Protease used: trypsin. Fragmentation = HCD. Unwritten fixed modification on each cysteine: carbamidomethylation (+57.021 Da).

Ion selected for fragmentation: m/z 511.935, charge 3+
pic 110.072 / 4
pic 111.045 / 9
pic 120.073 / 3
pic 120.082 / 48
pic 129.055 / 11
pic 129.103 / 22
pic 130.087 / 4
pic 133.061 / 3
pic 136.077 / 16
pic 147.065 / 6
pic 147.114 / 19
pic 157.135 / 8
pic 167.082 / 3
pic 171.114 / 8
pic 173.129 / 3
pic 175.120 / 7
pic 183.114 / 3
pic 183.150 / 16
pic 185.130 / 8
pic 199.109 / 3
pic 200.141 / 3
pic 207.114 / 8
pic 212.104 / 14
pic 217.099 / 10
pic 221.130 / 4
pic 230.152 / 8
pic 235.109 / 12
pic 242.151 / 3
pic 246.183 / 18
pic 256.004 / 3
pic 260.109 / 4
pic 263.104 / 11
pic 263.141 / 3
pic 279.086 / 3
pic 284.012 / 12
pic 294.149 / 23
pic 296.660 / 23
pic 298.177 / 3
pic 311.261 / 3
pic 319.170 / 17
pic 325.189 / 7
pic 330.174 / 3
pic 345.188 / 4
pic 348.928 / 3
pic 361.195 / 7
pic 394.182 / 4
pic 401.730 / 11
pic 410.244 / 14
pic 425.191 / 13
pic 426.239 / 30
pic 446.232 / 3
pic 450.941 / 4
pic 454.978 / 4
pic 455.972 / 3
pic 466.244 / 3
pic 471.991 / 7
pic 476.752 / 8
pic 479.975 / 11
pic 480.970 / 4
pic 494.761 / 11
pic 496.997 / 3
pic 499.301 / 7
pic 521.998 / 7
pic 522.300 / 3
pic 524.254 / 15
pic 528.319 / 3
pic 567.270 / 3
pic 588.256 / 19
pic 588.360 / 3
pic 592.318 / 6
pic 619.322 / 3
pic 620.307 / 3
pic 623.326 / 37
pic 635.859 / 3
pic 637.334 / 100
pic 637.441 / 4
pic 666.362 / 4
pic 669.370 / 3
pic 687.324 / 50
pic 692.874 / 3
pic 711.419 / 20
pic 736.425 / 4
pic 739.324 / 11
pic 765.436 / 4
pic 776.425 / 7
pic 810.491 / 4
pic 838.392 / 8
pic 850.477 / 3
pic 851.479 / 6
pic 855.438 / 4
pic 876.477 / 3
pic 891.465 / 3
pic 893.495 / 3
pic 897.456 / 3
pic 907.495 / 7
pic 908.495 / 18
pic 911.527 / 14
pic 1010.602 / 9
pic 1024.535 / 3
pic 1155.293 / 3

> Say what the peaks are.
129.10 -> y1-H2O, 130.09 -> y1-NH3, 136.08 -> imm Y, 147.11 -> y1, 171.11 -> a2, 199.11 -> b2, 230.15 -> y2-CH4SO, 294.15 -> y2, 298.18 -> b3, 325.19 -> internal PVQ, 361.20 -> y3-CH4SO, 394.18 -> internal VYM, 425.19 -> y3, 426.24 -> b4, 524.25 -> y4-CH4SO, 588.26 -> y4, 619.32 -> b6-H2O, 620.31 -> b6-NH3, 623.33 -> y5-CH4SO, 637.33 -> b6, 687.32 -> y5, 897.46 -> y7

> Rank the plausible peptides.
TPVQPNPIVYMM[+15.9949]K
Posterior probability: 98%

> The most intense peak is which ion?
m/z 637.334 is labelled b6, which refers to the first 6 residues (TPVQPN), charge 1+.